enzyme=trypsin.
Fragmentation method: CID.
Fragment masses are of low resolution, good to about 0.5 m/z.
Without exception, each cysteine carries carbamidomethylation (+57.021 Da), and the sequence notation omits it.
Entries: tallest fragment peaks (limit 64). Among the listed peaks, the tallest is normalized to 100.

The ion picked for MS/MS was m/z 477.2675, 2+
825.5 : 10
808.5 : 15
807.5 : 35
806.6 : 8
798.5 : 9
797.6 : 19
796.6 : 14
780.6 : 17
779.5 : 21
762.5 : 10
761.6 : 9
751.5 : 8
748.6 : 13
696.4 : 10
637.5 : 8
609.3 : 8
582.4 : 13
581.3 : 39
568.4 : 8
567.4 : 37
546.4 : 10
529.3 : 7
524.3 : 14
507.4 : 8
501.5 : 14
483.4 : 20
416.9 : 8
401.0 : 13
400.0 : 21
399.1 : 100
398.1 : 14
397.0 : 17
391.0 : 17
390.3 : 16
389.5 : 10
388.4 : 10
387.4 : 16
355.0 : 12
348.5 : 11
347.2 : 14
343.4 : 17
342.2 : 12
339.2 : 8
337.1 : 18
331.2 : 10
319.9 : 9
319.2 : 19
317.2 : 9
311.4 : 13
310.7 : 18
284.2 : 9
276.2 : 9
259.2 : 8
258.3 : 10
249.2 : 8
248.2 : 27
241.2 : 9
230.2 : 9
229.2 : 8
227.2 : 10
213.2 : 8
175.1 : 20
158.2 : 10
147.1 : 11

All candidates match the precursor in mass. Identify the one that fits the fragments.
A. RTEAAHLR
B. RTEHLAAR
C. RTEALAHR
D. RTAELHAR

Candidate B: RTEHLAAR. Matches (b and y ions) = 14 for A, 16 for B, 13 for C and 11 for D.

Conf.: secure, 99%
Fragment assignments:
* 175.1 = y_1
* 317.2 = y_3
* 567.4 = y_5
* 284.2 = y_5 2+
* 696.4 = y_6
* 797.6 = y_7
* 399.1 = y_7 2+
* 258.3 = b_2
* 387.4 = b_3
* 524.3 = b_4
* 637.5 = b_5
* 779.5 = b_7
* 158.2 = y_1-NH3
* 229.2 = y_2-NH3
* 241.2 = b_2-NH3
* 761.6 = b_7-H2O
* 762.5 = b_7-NH3
* 230.2 = a_2
* 609.3 = a_5
* 751.5 = a_7
* 568.4 = y_5 13C
* 798.5 = y_7 13C